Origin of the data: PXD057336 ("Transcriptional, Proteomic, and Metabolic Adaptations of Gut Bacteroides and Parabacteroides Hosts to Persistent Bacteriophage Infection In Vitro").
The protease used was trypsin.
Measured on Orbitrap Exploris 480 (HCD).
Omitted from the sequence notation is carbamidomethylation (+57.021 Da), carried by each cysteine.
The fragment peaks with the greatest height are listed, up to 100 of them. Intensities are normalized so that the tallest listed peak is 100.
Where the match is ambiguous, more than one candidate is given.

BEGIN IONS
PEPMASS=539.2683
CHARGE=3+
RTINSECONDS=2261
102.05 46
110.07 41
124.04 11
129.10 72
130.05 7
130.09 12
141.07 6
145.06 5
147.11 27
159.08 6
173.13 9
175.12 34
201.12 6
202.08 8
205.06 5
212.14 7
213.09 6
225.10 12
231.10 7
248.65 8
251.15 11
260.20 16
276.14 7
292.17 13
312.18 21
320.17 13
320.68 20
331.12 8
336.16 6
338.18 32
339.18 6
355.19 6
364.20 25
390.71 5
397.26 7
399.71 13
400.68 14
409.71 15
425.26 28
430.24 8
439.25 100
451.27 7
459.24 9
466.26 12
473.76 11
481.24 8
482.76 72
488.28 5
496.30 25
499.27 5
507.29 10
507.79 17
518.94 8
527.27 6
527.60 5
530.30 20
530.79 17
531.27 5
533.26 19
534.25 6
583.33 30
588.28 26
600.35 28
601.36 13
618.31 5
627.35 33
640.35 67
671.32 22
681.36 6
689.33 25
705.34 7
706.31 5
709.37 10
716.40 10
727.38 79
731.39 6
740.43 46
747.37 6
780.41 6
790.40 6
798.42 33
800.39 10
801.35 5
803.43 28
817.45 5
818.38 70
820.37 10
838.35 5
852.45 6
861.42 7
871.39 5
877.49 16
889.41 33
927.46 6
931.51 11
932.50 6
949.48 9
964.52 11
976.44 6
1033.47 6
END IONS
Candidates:
#1 KGCLETEASGSALHR - firm
Mods: only the fixed ones
Precursor error: +2.9 ppm
Bond coverage: 11 of 14
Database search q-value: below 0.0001
Observed mass: 1614.783 Da
Ion assignments: immonium E (102.05), immonium H (110.07), internal AS-H2O (141.07), internal SG (145.06), internal AS (159.08), y1 (175.12), internal ET-H2O (213.09), internal ET (231.10), y4++ (248.65), internal LH (251.15), y5++ (292.17), y2 (312.18), y6++ (320.68), b6-H2O++ (336.16), y7-H2O++ (355.19), y7++ (364.20), y8-H2O++ (390.71), y8++ (399.71), b7-H2O++ (400.68), y3 (425.26), b4 (459.24), y4 (496.30), parent-H2O+++ (533.26), y5 (583.33), b5 (588.28), y6 (640.35), b6-H2O (671.32), b6 (689.33), y7-H2O (709.37), y7 (727.38), y8-H2O (780.41), y8 (798.42), b7-NH3 (801.35), b7 (818.38), b8-H2O (871.39), b8 (889.41), y9 (927.46), b9 (976.44), b10 (1033.47)
Another precursor seems to contribute: ISHLTEHLK [z=2] - y1 (147.11), b2 (201.12), y2 (260.20), b3 (338.18), y3 (397.26), b4 (451.27), y5 (627.35), b6 (681.36), y6 (740.43), y7 (877.49), y8 (964.52)